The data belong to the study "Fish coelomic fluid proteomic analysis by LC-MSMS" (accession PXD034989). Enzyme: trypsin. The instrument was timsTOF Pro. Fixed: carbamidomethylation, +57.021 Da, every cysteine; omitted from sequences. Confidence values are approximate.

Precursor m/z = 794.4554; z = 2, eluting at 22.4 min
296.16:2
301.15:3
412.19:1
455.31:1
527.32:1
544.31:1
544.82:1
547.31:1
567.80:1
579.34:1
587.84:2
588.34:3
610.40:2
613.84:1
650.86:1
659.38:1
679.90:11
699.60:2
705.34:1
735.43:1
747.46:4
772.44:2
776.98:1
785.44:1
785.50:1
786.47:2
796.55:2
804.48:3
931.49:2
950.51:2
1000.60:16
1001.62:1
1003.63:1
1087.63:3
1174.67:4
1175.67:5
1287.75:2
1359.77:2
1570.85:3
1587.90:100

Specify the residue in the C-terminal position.
Lysine [K].

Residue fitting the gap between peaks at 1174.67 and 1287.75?
With a residue mass of 113.08, leucine or isoleucine (L/I) matches the gap of 113.08.

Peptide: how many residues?
15 residues long.

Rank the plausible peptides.
TQALSSPVGHRPLPK
ID confidence: 0.99

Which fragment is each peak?
301.15,b3
544.31,y10^2
544.82,y10^2 M+1
547.31,internal-PVGHR
567.80,b11^2
587.84,y11^2
610.40,y5
679.90,y13^2
747.46,y6
785.44,precursor-H2O^2
804.48,y7
1000.60,y9
1087.63,y10
1174.67,y11
1175.67,y11 M+1
1287.75,y12
1587.90,precursor

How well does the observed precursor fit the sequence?
Computed m/z 794.4519, giving +4.4 ppm error.

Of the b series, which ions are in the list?
b3 and b11.

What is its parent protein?
VWFA domain-containing protein (LOC116041552, A0A8C9ZV99, Sander lucioperca), residues 239 to 253.

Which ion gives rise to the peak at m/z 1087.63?
At m/z 1087.63 the ion is y10, which denotes the last 10 residues (SPVGHRPLPK), charge 1+.